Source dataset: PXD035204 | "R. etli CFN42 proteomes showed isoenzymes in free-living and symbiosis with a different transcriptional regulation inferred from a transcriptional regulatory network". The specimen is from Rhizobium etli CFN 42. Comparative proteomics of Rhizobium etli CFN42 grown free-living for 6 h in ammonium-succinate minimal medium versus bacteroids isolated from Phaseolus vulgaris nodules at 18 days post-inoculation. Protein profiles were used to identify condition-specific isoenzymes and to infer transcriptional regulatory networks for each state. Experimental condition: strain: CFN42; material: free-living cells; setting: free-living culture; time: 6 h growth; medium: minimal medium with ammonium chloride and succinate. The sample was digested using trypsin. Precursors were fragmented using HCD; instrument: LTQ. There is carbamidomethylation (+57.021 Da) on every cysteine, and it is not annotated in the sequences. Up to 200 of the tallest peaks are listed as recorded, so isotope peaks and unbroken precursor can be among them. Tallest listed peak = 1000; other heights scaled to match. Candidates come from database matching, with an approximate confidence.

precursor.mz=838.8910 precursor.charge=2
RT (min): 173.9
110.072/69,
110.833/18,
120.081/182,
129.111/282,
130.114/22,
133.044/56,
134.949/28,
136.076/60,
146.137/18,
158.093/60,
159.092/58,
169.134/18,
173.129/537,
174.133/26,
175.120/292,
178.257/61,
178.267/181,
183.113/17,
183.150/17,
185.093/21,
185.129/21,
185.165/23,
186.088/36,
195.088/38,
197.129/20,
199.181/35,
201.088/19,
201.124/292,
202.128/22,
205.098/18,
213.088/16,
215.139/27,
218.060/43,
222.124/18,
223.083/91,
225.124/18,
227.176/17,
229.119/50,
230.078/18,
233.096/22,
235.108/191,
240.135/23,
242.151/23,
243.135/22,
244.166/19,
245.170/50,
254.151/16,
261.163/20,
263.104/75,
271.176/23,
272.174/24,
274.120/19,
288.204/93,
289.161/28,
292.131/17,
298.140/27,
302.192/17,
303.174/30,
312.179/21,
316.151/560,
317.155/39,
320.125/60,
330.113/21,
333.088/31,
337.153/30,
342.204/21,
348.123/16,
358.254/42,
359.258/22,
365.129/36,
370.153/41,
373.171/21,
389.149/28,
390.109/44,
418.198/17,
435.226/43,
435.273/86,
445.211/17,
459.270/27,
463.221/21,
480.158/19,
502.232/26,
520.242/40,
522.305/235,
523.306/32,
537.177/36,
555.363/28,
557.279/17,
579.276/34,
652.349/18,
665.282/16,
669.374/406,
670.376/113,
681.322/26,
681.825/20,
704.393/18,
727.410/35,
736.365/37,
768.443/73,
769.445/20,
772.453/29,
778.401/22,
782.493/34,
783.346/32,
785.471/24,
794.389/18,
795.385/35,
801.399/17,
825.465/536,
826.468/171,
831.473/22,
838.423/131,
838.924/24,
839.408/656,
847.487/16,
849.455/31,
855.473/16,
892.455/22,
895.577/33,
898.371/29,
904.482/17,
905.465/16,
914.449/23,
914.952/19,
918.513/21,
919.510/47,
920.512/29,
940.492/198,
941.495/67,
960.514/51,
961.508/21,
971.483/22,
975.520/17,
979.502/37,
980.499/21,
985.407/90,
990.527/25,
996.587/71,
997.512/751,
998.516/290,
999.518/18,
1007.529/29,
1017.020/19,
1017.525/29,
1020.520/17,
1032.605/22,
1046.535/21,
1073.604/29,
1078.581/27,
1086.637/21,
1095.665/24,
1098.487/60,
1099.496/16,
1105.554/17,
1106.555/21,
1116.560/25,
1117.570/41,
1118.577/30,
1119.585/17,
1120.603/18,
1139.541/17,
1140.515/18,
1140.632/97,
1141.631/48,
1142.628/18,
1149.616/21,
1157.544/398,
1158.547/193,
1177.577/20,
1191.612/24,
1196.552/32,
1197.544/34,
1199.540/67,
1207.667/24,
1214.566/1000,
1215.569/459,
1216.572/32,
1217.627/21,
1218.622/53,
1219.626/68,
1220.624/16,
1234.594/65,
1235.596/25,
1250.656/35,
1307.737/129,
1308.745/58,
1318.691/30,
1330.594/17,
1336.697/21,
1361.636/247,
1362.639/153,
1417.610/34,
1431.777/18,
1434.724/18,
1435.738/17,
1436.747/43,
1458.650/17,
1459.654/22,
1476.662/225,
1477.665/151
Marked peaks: y(1) +R = 175.12 | y(2) +I = 288.20 | y(3) +F = 435.27 | y(4) +S = 522.31 | y(5) +F = 669.37 | y(6) +V = 768.44 | y(7) +G = 825.47 | y(8) +D = 940.49 | y(9) +G = 997.51 | y(10) +C = 1157.54 | y(10)²⁺ = 579.28 | y(11) +G = 1214.57 | y(12) +F = 1361.64 | y(12)²⁺ = 681.32 | y(13) +D = 1476.66 | b(2) +SL = 201.12 | b(3) +D = 316.15 | b(4) +F = 463.22 | b(5) +G = 520.24 | y(1)-NH3 = 158.09 | y(2)-NH3 = 271.18 | y(5)-NH3 = 652.35 | y(9)-H2O = 979.50 | y(10)-H2O = 1139.54 | y(10)-NH3 = 1140.52 | y(11)-H2O = 1196.55 | y(11)-NH3 = 1197.54 | y(13)-H2O = 1458.65 | b(2)-H2O = 183.11 | b(3)-H2O = 298.14 | b(4)-H2O = 445.21 | b(5)-H2O = 502.23 | a(2) = 173.13 | a(4) = 435.23 | internal-FG = 205.10 | internal-GC = 218.06 | internal-LD = 229.12 | internal-GDG = 230.08 | internal-FS = 235.11 | internal-FI = 261.16 | internal-DF = 263.10 | internal-DFG = 320.13 | internal-CGD = 333.09 | internal-FGC = 365.13 | internal-GCGD = 390.11 | internal-DFGC = 480.16 | immonium F = 120.08 | immonium C(cam) = 133.04 | a(2) 13C = 174.13 | b(2) 13C = 202.13 | b(3) 13C = 317.16 | y(4) 13C = 523.31 | y(5) 13C = 670.38 | y(12)²⁺ 13C = 681.83 | y(6) 13C = 769.45 | y(7) 13C = 826.47 | y(8) 13C = 941.50 | y(9)-H2O 13C = 980.50 | y(9) 13C = 998.52 | y(9) 13C2 = 999.52 | y(10) 13C = 1158.55 | y(11) 13C = 1215.57 | y(11) 13C2 = 1216.57 | y(12) 13C = 1362.64 | y(13)-H2O 13C = 1459.65 | y(13) 13C = 1477.67
Call: SLDFGCGDGVFSFIR
Estimated probability: 99%
Mods: only the fixed ones; Elemental formula: C75H109N19O23S; Calculated monoisotopic mass: 1675.7664 Da; Precursor mass error: +0.6 ppm; Explained intensity: 64%; Cleavages seen: 13 of 14; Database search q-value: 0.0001; Order not fixed by the main ion series: S1-L2